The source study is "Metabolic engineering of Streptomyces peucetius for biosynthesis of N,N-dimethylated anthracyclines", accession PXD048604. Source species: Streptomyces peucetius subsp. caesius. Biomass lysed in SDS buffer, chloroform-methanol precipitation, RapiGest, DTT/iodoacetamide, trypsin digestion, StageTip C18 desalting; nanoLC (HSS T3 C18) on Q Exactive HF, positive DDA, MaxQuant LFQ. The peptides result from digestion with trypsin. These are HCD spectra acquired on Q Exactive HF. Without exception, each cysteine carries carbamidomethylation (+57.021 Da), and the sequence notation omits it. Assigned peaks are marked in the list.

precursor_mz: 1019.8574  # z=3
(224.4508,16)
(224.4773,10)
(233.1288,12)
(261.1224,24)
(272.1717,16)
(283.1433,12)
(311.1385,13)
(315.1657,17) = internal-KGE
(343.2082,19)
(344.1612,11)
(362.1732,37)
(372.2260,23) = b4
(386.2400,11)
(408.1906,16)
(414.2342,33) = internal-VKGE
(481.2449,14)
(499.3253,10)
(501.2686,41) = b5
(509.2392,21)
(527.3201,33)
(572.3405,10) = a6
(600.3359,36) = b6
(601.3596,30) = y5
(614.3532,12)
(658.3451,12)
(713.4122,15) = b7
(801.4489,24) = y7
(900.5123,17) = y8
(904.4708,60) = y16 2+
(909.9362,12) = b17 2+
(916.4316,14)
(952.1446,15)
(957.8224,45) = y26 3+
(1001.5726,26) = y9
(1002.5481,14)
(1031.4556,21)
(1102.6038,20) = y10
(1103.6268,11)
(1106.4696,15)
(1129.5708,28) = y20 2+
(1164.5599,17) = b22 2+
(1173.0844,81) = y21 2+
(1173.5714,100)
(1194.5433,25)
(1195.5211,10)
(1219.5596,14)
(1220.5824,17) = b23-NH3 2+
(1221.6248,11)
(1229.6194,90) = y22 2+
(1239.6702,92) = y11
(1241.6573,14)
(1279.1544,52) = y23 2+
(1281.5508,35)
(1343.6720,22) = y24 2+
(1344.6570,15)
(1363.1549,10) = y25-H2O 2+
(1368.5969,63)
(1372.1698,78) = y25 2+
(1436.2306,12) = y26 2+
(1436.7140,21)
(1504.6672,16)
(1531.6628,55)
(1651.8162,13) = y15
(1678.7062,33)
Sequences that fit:
- SVKGEVISSTFDRPAEDHTTVAELAIER: 0.99
Modified residues: none
Bonds covered: 16 of 27
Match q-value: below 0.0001
Taxon: Streptomyces peucetius
Order not fixed by the main ion series: S1-V2, S9-D12, P14-D17, L24-R28
Apparently also in the isolation window: TPYFYSSYDEESEVAPR/2 at m/z 1020.45, with y2 272.1717, y3 343.2082, b3 362.1732, b4 509.2392, y12 1368.5969, y13 1531.6628